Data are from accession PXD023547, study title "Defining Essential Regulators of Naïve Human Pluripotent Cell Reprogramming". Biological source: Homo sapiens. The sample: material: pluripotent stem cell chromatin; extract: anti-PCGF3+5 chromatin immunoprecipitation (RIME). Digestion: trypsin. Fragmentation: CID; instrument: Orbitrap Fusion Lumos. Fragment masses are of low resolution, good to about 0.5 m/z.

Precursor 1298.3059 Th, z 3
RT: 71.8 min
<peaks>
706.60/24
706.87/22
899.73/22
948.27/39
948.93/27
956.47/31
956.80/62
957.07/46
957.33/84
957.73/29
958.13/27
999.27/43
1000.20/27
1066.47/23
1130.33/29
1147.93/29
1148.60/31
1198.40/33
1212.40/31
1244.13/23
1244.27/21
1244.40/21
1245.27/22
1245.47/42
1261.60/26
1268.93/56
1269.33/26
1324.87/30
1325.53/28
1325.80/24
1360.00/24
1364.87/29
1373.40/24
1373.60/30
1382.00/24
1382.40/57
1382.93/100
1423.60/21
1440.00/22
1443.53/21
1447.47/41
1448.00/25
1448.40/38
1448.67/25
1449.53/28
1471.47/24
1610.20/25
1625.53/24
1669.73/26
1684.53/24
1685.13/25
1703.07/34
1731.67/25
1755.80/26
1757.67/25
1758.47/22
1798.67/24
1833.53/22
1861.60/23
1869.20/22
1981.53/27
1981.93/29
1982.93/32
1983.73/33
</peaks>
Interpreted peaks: 999.27 = y8, 1130.33 = y9 +M, 1244.27 = y10 +N, 706.60 = b7++, 1669.73 = b9 +EQ, 957.33 = b11++ +QN[+0.9840], 1066.47 = b13++ +AF, 1147.93 = b14++ +Y, 1212.40 = b15++ +E, 1268.93 = b16++ +I, 1324.87 = b17++ +L, 1382.40 = b18++ +N, 1447.47 = b19++ +M, 1610.20 = b22++ +PNL, 1731.67 = b24++ +NE, 1000.20 = y8 iso1
Assignment: [+304.2071]-ADNNFNK[+304.2071]EQQN[+0.9840]AFYEILNMPNLNEEQR
Confidence: 40%
Next best: [+304.2071]-ADNNFNK[+304.2071]EQQ[+0.9840]NAFYEILNMPNLNEEQR (prob. 15%); [+304.2071]-ADNNFNK[+304.2071]EQQNAFYEILN[+0.9840]MPNLNEEQR (prob. 15%); [+304.2071]-ADNNFNK[+304.2071]EQ[+0.9840]QNAFYEILNMPNLNEEQR (prob. 10%)
Localization is not certain.
Source protein: Immunoglobulin G-binding protein A (spa, P38507)
Location: 154-180
Neutral mass: 3891.896 Da